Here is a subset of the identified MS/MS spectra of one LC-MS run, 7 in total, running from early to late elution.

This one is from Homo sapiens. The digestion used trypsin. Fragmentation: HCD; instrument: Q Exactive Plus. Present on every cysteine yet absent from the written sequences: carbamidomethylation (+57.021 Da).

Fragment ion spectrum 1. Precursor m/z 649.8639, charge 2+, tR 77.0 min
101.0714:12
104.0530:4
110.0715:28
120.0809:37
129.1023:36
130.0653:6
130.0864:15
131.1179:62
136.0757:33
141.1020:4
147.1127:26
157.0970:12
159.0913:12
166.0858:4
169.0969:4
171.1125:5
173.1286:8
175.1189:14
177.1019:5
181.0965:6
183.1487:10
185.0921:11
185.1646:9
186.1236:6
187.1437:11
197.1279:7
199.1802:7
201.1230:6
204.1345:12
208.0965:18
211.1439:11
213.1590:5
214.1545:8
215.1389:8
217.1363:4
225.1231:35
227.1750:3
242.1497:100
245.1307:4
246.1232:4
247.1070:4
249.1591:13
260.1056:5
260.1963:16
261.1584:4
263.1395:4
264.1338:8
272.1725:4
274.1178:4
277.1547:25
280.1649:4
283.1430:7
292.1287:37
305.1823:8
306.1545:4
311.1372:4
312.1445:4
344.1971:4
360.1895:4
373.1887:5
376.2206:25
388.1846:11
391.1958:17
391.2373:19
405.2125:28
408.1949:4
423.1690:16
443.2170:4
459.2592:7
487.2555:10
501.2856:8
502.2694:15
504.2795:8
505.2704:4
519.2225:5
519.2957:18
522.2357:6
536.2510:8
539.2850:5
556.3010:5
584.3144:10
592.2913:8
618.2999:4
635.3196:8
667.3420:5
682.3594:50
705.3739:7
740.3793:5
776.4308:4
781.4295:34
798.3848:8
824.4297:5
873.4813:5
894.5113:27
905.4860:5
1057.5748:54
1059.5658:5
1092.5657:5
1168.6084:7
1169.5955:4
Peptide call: IQYLVYQMLK
Estimated confidence: confident, 99%
Fragment annotation: 101.0714 (Imm-Q) | 104.0530 (Imm-M) | 129.1023 (y1-H2O) | 130.0864 (y1-NH3) | 136.0757 (Imm-Y) | 147.1127 (y1) | 214.1545 (a2) | 225.1231 (b2-NH3) | 242.1497 (b2) | 260.1963 (y2) | 373.1887 (int(QML)) | 376.2206 (int(YLV)) | 388.1846 (b3-NH3) | 391.1958 (int(VYQ)) | 391.2373 (y3) | 405.2125 (b3) | 423.1690 (int(YQM)) | 501.2856 (y4-H2O) | 502.2694 (y4-NH3) | 504.2795 (int(QYLV)) | 519.2957 (y4) | 522.2357 (int(VYQM)) | 536.2510 (int(YQML)) | 539.2850 (int(YLVY)) | 682.3594 (y5) | 781.4295 (y6) | 894.5113 (y7) | 1057.5748 (y8) | 1168.6084 (y9-NH3)

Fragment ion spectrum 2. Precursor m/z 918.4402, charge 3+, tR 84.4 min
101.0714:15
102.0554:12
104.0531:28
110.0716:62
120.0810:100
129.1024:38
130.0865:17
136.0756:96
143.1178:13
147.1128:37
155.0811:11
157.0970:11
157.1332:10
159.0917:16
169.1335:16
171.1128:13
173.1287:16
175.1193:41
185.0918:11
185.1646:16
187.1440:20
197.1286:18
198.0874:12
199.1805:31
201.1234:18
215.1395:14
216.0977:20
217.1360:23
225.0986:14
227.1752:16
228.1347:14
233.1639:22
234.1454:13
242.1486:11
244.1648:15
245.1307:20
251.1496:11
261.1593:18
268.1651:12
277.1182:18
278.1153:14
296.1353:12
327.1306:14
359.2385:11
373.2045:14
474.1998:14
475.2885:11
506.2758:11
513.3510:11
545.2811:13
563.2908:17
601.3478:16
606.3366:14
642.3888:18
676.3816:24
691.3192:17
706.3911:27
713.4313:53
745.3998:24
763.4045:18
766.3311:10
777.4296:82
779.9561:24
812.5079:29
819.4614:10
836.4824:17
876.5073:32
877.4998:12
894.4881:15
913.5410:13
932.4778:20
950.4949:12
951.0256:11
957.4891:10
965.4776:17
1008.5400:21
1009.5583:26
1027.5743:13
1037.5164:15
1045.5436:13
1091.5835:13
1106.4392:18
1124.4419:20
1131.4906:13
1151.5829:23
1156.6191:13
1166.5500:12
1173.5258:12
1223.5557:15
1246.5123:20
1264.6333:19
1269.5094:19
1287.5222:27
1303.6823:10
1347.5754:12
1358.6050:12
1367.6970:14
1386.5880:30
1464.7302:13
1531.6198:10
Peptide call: YNYHLDSSGSYVFENTVATVM[Oxidation]ALR
Estimated confidence: confident, 99%
Fragment annotation: 102.0554 (Imm-E) | 104.0531 (Imm-M) | 110.0716 (Imm-H) | 120.0810 (Imm-F) | 136.0756 (Imm-Y) | 175.1193 (y1) | 245.1307 (y4-NH3++) | 278.1153 (b2) | 359.2385 (y3) | 506.2758 (y4) | 642.3888 (y6-CH4SO) | 691.3192 (b5) | 706.3911 (y6) | 713.4313 (y7-CH4SO) | 777.4296 (y7) | 876.5073 (y8) | 913.5410 (y9-CH4SO) | 965.4776 (y18-H2O++) | 1091.5835 (y10) | 1106.4392 (b10-H2O) | 1124.4419 (b10) | 1269.5094 (b11-H2O) | 1287.5222 (b11) | 1358.6050 (a12) | 1367.6970 (y12) | 1386.5880 (b12)

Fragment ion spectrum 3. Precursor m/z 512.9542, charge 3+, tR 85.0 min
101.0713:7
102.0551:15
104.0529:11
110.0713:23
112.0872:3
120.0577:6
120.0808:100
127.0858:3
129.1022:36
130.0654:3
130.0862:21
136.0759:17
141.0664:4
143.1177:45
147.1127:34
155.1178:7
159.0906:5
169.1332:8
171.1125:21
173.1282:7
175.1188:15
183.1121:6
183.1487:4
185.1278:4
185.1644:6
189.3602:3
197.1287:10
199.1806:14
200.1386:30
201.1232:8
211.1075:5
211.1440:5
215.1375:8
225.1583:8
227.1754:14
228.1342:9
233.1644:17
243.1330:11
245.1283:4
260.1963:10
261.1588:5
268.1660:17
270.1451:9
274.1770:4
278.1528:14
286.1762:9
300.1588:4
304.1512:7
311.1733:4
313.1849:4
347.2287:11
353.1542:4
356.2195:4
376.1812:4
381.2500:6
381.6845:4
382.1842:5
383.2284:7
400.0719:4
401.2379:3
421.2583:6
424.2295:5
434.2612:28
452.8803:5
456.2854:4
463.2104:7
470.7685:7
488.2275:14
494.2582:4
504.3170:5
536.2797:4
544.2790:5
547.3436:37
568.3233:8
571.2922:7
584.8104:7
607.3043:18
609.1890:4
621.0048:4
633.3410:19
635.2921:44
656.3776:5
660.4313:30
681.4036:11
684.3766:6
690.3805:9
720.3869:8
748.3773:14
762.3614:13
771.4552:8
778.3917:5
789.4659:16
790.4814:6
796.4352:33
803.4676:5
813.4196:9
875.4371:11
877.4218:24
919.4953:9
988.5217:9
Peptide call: M[Oxidation]RPSFLEIISSIK
Estimated confidence: confident, 99%
Fragment annotation: 102.0551 (Imm-E) | 104.0529 (Imm-M) | 112.0872 (Imm-R-NH3) | 120.0808 (Imm-F) | 129.1022 (y1-H2O) | 130.0862 (y1-NH3) | 147.1127 (y1) | 260.1963 (y2) | 274.1770 (y5++) | 347.2287 (y3) | 356.2195 (int(LEI)) | 401.2379 (int(IISS)) | 424.2295 (b4-CH4SO) | 434.2612 (y4) | 488.2275 (b4) | 547.3436 (y5) | 607.3043 (a5) | 635.2921 (b5) | 660.4313 (y6) | 684.3766 (b6-CH4SO) | 720.3869 (a6) | 748.3773 (b6) | 771.4552 (y7-H2O) | 789.4659 (y7) | 813.4196 (b7-CH4SO) | 877.4218 (b7)

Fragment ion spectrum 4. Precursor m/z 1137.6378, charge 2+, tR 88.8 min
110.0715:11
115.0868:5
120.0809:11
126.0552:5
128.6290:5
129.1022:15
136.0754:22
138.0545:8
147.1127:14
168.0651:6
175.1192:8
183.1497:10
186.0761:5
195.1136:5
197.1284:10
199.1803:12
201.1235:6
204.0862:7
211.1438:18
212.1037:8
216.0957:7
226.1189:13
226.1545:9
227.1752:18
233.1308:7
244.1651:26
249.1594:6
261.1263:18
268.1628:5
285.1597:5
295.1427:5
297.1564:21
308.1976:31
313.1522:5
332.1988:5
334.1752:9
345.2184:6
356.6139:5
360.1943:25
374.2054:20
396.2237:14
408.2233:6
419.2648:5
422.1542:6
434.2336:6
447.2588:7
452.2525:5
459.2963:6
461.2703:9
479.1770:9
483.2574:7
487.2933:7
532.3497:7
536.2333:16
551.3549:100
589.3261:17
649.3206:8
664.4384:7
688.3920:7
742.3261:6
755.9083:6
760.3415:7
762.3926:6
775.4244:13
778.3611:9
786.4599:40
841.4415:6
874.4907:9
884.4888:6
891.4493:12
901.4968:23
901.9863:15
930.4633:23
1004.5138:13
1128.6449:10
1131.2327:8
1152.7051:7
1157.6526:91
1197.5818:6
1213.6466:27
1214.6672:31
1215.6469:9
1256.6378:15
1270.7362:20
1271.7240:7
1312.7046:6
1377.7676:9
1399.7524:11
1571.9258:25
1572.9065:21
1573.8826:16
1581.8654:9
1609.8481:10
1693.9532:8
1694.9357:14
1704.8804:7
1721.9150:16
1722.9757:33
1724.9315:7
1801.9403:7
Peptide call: LLLGYSDIEIPSVVSVQSVQK
Estimated confidence: confident, 99%
Fragment annotation: 129.1022 (y1-H2O) | 136.0754 (Imm-Y) | 147.1127 (y1) | 199.1803 (a2) | 227.1752 (b2) | 334.1752 (int(LGY)) | 447.2588 (int(LLGY)) | 461.2703 (y4) | 589.3261 (y5) | 688.3920 (y6) | 762.3926 (b7) | 775.4244 (y7) | 874.4907 (y8) | 1004.5138 (b9) | 1128.6449 (prec-H2O++) | 1157.6526 (y11) | 1214.6672 (b11) | 1270.7362 (y12) | 1399.7524 (y13) | 1609.8481 (y15-H2O)

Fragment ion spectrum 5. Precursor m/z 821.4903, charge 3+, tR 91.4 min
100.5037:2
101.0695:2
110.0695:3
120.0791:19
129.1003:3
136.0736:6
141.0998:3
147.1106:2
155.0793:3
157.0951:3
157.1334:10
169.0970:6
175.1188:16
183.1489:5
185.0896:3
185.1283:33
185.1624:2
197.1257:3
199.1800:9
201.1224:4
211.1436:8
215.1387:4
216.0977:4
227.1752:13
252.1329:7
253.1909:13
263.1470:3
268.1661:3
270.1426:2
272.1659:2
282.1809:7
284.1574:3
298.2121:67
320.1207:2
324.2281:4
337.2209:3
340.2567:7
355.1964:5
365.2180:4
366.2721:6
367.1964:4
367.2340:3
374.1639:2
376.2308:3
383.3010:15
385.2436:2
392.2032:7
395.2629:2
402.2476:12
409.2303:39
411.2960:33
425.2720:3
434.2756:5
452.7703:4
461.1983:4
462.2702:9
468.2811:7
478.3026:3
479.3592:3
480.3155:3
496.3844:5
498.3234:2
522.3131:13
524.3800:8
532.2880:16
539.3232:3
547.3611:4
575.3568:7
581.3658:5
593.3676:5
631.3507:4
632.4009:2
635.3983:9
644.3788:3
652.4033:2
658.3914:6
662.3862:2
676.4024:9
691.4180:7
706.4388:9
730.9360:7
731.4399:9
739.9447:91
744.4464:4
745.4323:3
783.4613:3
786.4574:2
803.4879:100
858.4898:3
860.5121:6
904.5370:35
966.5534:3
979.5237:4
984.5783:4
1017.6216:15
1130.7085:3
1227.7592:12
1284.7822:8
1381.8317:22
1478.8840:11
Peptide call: LALLLSTANSPPGPLLTPALLPHR
Estimated confidence: confident, 99%
Fragment annotation: 110.0695 (Imm-H) | 157.1334 (a2) | 169.0970 (int(PA)) | 175.1188 (y1) | 183.1489 (int(PL-CO)) | 185.1283 (b2) | 199.1800 (int(LL-CO)) | 201.1224 (int(LS)) | 211.1436 (int(PL)) | 215.1387 (int(LT)) | 227.1752 (int(LL)) | 252.1329 (int(PPG)) | 268.1661 (int(GPL)) | 270.1426 (int(TPA)) | 282.1809 (int(PAL)) | 298.2121 (b3) | 324.2281 (int(PLL)) | 340.2567 (int(LLL)) | 365.2180 (int(PGPL)) | 374.1639 (int(STAN)) | 383.3010 (a4) | 392.2032 (y3-NH3) | 395.2629 (int(PALL)) | 402.2476 (y7++) | 409.2303 (y3) | 411.2960 (b4) | 425.2720 (int(PLLT)) | 452.7703 (y8++) | 462.2702 (int(PPGPL)) | 478.3026 (int(PGPLL)) | 496.3844 (a5) | 522.3131 (y4) | 524.3800 (b5) | 575.3568 (int(PPGPLL)) | 593.3676 (int(PLLTPA)) | 635.3983 (y5) | 691.4180 (y13++) | 706.4388 (y6) | 730.9360 (y14-H2O++) | 731.4399 (y14-H2O++ iso1) | 739.9447 (y14++) | 783.4613 (y15++) | 786.4574 (y7-NH3) | 803.4879 (y7) | 904.5370 (y8) | 966.5534 (b10-H2O) | 984.5783 (b10) | 1017.6216 (y9) | 1130.7085 (y10) | 1227.7592 (y11) | 1284.7822 (y12) | 1381.8317 (y13) | 1478.8840 (y14)

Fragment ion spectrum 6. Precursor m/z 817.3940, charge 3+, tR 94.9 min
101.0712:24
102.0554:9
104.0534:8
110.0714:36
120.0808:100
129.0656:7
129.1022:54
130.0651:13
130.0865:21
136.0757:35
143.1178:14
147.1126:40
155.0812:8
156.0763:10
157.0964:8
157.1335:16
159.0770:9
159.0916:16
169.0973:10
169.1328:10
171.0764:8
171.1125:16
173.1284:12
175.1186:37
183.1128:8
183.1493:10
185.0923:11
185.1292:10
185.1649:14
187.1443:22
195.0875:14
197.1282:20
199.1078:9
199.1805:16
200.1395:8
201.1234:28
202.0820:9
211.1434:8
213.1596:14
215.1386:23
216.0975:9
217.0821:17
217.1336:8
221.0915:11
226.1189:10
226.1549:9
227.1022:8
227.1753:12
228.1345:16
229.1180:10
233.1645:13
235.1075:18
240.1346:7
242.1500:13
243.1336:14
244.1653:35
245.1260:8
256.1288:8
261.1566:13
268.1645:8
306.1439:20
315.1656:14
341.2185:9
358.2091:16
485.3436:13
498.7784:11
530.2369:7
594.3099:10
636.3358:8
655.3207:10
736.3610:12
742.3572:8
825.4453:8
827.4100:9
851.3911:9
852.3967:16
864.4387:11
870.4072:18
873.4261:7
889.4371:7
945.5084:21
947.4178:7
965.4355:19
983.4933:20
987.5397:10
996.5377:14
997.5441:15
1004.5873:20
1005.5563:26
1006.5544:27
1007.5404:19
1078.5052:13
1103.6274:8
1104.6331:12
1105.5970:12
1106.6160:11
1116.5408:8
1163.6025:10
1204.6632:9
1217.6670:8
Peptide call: GHFAELSQLLEM[Oxidation]LNDSQYNPK
Estimated confidence: confident, 99%
Fragment annotation: 101.0712 (Imm-Q) | 102.0554 (Imm-E) | 104.0534 (Imm-M) | 110.0714 (Imm-H) | 120.0808 (Imm-F) | 129.1022 (y1-H2O) | 130.0865 (y1-NH3) | 136.0757 (Imm-Y) | 147.1126 (y1) | 195.0875 (b2) | 226.1549 (y2-H2O) | 244.1653 (y2) | 358.2091 (y3) | 655.3207 (b6) | 736.3610 (y6) | 742.3572 (b7) | 851.3911 (y7) | 852.3967 (b8-H2O) | 870.4072 (b8) | 889.4371 (y15-H2O++) | 947.4178 (y8-H2O) | 965.4355 (y8) | 983.4933 (b9) | 1078.5052 (y9)

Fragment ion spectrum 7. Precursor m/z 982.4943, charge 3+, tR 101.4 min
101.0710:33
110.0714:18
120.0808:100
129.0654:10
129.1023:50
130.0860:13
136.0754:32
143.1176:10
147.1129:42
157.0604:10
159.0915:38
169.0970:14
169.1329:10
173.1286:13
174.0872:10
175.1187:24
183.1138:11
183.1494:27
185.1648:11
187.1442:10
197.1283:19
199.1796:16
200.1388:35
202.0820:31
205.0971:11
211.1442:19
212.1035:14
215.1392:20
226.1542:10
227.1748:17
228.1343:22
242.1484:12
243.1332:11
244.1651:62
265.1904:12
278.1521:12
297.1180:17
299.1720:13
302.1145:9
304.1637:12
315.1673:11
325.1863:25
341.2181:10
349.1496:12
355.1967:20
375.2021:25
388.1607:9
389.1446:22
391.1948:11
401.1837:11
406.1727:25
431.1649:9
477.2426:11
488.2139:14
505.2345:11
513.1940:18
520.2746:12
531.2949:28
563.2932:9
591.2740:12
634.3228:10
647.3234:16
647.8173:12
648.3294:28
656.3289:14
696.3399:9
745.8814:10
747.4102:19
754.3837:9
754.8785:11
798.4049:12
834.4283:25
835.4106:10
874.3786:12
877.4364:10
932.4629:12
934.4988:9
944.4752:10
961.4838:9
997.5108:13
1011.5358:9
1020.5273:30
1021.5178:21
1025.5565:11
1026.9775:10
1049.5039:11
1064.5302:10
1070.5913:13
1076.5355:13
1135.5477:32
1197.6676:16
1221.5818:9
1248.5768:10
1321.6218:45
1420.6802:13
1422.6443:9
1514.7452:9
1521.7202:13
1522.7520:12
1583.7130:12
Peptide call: EGQDTQSKPLNLLTVWDWSVQFEPK
Estimated confidence: confident, 99%
Fragment annotation: 101.0710 (Imm-Q) | 120.0808 (Imm-F) | 129.1023 (y1-H2O) | 130.0860 (y1-NH3) | 147.1129 (y1) | 159.0915 (Imm-W) | 226.1542 (y2-H2O) | 244.1651 (y2) | 297.1180 (b3-H2O) | 315.1673 (int(SVQ)) | 325.1863 (int(PLN)) | 341.2181 (int(LNL)) | 355.1967 (y3-H2O) | 375.2021 (int(VQF)) | 389.1446 (int(DWS)) | 401.1837 (int(VWD)) | 488.2139 (int(DWSV)) | 513.1940 (b5-H2O) | 520.2746 (y4) | 591.2740 (b11-NH3++) | 647.3234 (b12-H2O++) | 647.8173 (b12-NH3++) | 648.3294 (y5) | 656.3289 (b12++) | 747.4102 (y6) | 754.3837 (b14-H2O++) | 754.8785 (b14-NH3++) | 834.4283 (y7) | 874.3786 (b8) | 1020.5273 (y8) | 1135.5477 (y9) | 1321.6218 (y10) | 1420.6802 (y11) | 1521.7202 (y12)